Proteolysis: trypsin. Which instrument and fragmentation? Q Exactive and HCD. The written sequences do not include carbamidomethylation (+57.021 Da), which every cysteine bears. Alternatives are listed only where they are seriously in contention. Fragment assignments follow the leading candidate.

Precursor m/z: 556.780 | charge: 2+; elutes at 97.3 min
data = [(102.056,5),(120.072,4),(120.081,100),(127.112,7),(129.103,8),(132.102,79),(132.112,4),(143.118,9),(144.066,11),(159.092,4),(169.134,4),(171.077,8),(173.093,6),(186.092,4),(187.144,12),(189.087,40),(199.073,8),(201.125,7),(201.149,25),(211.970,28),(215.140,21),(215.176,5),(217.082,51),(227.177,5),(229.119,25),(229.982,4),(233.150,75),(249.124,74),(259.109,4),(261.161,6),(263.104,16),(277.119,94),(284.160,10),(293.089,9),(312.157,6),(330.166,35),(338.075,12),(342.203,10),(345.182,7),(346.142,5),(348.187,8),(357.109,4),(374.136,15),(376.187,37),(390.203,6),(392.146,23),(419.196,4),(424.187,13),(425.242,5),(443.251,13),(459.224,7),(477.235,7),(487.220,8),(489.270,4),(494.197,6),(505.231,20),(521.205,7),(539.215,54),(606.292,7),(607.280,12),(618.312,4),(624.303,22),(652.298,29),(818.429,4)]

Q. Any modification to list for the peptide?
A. No, there is none to report.

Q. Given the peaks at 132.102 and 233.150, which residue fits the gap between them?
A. Here the gap is 101.048, a match for threonine (T) with its residue mass of 101.048.

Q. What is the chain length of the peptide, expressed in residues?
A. 9 residues.

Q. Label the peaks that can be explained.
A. 132.102 is y1; 233.150 is y2; 277.119 is b2; 424.187 is b3; 539.215 is b4; 652.298 is b5; 215.140 is y2-H2O; 330.166 is y3-H2O; 443.251 is y4-H2O; 818.429 is y7-H2O; 259.109 is b2-H2O; 521.205 is b4-H2O; 249.124 is a2; 624.303 is a5; 189.087 is internal-DT-CO; 199.073 is internal-DT-H2O; 201.125 is internal-DI-CO; 217.082 is internal-DT; 227.177 is internal-II; 229.119 is internal-DI; 263.104 is internal-FD; 342.203 is internal-DII; 374.136 is internal-EFD-H2O; 376.187 is internal-FDI; 392.146 is internal-EFD; 489.270 is internal-FDII; 505.231 is internal-EFDI; 102.056 is Imm-E; 120.081 is Imm-F

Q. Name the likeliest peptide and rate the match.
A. FEFDIIDTL
Probability: 99%
Competing matches: none close

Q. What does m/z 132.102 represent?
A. Ion: y1. m/z: 132.102. Corresponds to the last residue (L), charge 1+.

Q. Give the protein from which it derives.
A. Ribulose bisphosphate carboxylase large chain (rbcL, P06292), residues 467 to 475.